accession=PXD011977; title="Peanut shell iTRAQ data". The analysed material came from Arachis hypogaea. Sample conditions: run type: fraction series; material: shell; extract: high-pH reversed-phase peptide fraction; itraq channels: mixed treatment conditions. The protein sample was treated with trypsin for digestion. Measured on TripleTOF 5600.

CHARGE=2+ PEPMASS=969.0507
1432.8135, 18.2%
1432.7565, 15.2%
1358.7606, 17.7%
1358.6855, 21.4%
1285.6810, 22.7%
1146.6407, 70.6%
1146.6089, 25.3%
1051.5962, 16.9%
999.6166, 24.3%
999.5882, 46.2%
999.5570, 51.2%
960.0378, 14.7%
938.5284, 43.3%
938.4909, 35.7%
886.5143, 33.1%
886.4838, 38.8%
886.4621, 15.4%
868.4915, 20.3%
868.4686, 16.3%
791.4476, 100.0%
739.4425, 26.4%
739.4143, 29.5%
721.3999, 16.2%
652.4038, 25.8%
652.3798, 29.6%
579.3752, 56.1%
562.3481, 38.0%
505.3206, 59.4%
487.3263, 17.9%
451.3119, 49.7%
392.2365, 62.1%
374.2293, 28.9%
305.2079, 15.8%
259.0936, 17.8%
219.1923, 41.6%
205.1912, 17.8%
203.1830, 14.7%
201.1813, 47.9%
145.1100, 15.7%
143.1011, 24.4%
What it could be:
1) (itraq8)-SIFSFIFPDQK(itraq8) - 99%
Calculated monoisotopic mass: 1936.0920 Da
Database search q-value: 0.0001
From protein: Mitochondrial outer membrane protein porin (Ahy_A03g010952, A0A445DP69)
Order not fixed by the main ion series: P8-D9
Peaks accounted for:
1432.8135, 18.2% [?]
1432.7565, 15.2% [y9]
1358.7606, 17.7% [?]
1358.6855, 21.4% [?]
1285.6810, 22.7% [y8]
1146.6407, 70.6% [b7]
1146.6089, 25.3% [?]
1051.5962, 16.9% [y6]
999.6166, 24.3% [?]
999.5882, 46.2% [b6]
999.5570, 51.2% [?]
960.0378, 14.7% [precursor-18(2+)]
938.5284, 43.3% [y5]
938.4909, 35.7% [?]
886.5143, 33.1% [?]
886.4838, 38.8% [b5]
886.4621, 15.4% [?]
868.4915, 20.3% [b5-18]
868.4686, 16.3% [?]
791.4476, 100.0% [y4]
739.4425, 26.4% [b4]
739.4143, 29.5% [?]
721.3999, 16.2% [b4-18]
652.4038, 25.8% [b3]
652.3798, 29.6% [?]
579.3752, 56.1% [y2]
562.3481, 38.0% [y2-17]
505.3206, 59.4% [b2]
487.3263, 17.9% [b2-18]
451.3119, 49.7% [y1]
392.2365, 62.1% [b1]
374.2293, 28.9% [?]
305.2079, 15.8% [cleaved tag]
259.0936, 17.8% [?]
219.1923, 41.6% [?]
205.1912, 17.8% [?]
203.1830, 14.7% [?]
201.1813, 47.9% [?]
145.1100, 15.7% [?]
143.1011, 24.4% [?]